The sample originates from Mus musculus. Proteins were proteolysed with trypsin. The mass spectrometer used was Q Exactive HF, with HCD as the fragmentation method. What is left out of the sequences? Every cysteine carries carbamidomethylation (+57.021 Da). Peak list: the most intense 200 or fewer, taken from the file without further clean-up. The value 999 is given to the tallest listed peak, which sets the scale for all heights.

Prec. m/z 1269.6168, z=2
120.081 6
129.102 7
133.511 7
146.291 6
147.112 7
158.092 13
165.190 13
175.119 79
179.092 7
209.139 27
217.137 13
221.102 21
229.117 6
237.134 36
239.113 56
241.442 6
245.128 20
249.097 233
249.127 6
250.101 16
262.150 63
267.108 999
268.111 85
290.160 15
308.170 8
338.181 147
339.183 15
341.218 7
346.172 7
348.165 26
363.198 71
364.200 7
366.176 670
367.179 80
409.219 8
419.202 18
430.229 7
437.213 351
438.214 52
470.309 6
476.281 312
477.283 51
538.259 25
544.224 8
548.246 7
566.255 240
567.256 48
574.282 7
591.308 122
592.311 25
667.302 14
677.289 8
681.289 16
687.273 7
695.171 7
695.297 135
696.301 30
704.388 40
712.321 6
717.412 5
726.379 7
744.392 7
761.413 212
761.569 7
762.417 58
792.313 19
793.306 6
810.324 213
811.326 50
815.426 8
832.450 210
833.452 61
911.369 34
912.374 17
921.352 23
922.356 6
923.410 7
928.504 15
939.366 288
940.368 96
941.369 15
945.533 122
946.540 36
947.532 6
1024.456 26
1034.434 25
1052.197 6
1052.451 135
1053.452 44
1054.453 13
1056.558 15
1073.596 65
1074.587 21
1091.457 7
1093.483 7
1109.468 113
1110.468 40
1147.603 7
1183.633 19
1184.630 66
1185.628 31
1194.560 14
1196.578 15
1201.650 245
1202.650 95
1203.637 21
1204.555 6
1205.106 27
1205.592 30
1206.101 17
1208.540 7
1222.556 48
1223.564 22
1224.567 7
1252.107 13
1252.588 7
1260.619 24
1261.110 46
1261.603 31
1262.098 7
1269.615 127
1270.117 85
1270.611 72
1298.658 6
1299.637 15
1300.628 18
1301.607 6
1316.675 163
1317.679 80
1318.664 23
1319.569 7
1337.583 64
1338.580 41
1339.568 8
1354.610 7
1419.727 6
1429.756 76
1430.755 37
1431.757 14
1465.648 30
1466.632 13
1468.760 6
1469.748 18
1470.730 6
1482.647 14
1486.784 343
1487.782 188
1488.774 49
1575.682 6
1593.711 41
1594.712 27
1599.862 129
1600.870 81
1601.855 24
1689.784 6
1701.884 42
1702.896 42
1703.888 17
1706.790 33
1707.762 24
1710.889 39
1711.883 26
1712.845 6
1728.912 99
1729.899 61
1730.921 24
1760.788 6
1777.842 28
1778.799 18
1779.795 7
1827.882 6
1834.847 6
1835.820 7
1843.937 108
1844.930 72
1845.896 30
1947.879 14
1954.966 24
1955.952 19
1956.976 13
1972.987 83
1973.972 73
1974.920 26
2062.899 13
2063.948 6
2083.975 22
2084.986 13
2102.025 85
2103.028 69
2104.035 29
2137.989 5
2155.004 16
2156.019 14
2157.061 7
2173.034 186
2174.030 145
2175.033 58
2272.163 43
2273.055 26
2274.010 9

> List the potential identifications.
(+42.01)-SHVAEEDELGLDQQLAGLDLTSR
Confidence: high
Other contenders: none found

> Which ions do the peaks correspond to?
175.119 [y(1)]; 262.150 [y(2)]; 363.198 [y(3)]; 476.281 [y(4)]; 591.308 [y(5)]; 704.388 [y(6)]; 761.413 [y(7)]; 832.450 [y(8)]; 945.533 [y(9)]; 1073.596 [y(10)]; 1201.650 [y(11)]; 1316.675 [y(12)]; 1429.756 [y(13)]; 1486.784 [y(14)]; 1599.862 [y(15)]; 1728.912 [y(16)]; 1843.937 [y(17)]; 1972.987 [y(18)]; 2102.025 [y(19)]; 1205.106 [y(22)^2+]; 267.108 [b(2)]; 366.176 [b(3)]; 437.213 [b(4)]; 566.255 [b(5)]; 695.297 [b(6)]; 810.324 [b(7)]; 939.366 [b(8)]; 1052.451 [b(9)]; 1109.468 [b(10)]; 1222.556 [b(11)]; 1337.583 [b(12)]; 1465.648 [b(13)]; 1593.711 [b(14)]; 1706.790 [b(15)]; 1834.847 [b(17)]; 158.092 [y(1)-17]; 346.172 [y(3)-17]; 574.282 [y(5)-17]; 744.392 [y(7)-17]; 815.426 [y(8)-17]; 928.504 [y(9)-17]; 1056.558 [y(10)-17]; 1183.633 [y(11)-18]; 1184.630 [y(11)-17]; 1298.658 [y(12)-18]; 1468.760 [y(14)-18]; 1469.748 [y(14)-17]; 1710.889 [y(16)-18]; 1954.966 [y(18)-18]; 1196.578 [y(22)-17^2+]; 249.097 [b(2)-18]; 348.165 [b(3)-18]; 419.202 [b(4)-18]; 548.246 [b(5)-18]; 677.289 [b(6)-18]; 792.313 [b(7)-18]; 921.352 [b(8)-18]; 1034.434 [b(9)-18]; 1091.457 [b(10)-18]; 1204.555 [b(11)-18]; 1319.569 [b(12)-18]; 1575.682 [b(14)-18]; 1760.788 [b(16)-17]; 239.113 [a(2)]; 338.181 [a(3)]; 409.219 [a(4)]; 538.259 [a(5)]; 667.302 [a(6)]; 911.369 [a(8)]; 1024.456 [a(9)]; 1194.560 [a(11)]; 1260.619 [p-18^2+]; 1261.110 [p-17^2+]; 1269.615 [p^2+]; 209.139 [internal HV-28]; 229.117 [internal LD]; 237.134 [internal HV]; 308.170 [internal HVA]; 250.101 [b(2)-18 isotope]; 268.111 [b(2) isotope]; 339.183 [a(3) isotope]; 364.200 [y(3) isotope]; 367.179 [b(3) isotope]; 438.214 [b(4) isotope]; 477.283 [y(4) isotope]; 567.256 [b(5) isotope]; 592.311 [y(5) isotope]; 696.301 [b(6) isotope]; 762.417 [y(7) isotope]; 811.326 [b(7) isotope]; 833.452 [y(8) isotope]; 912.374 [a(8) isotope]; 922.356 [b(8)-18 isotope]; 940.368 [b(8) isotope]; 941.369 [b(8) 2nd isotope]; 946.540 [y(9) isotope]; 1053.452 [b(9) isotope]; 1054.453 [b(9) 2nd isotope]; 1110.468 [b(10) isotope]; 1185.628 [y(11)-17 isotope]; 1202.650 [y(11) isotope]; 1223.564 [b(11) isotope]; 1224.567 [b(11) 2nd isotope]; 1261.603 [p-17^2+ isotope]; 1262.098 [p-17^2+ 2nd isotope]; 1270.117 [p^2+ isotope]; 1270.611 [p^2+ 2nd isotope]; 1317.679 [y(12) isotope]; 1338.580 [b(12) isotope]; 1430.755 [y(13) isotope]; 1431.757 [y(13) 2nd isotope]; 1487.782 [y(14) isotope]; 1488.774 [y(14) 2nd isotope]; 1594.712 [b(14) isotope]; 1600.870 [y(15) isotope]; 1711.883 [y(16)-18 isotope]; 1844.930 [y(17) isotope]; 2103.028 [y(19) isotope]; 2104.035 [y(19) 2nd isotope]

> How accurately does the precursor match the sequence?
Error -2.2 ppm vs. calculated m/z 1269.6195.

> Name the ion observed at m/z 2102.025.
The ion y(19) gives the peak at m/z 2102.025; it corresponds to the last 19 residues (EEDELGLDQQLAGLDLTSR), charge 1+.

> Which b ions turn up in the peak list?
b2, b3, b4, b5, b6, b7, b8, b9, b10, b11, b12, b13, b14, b15 and b17.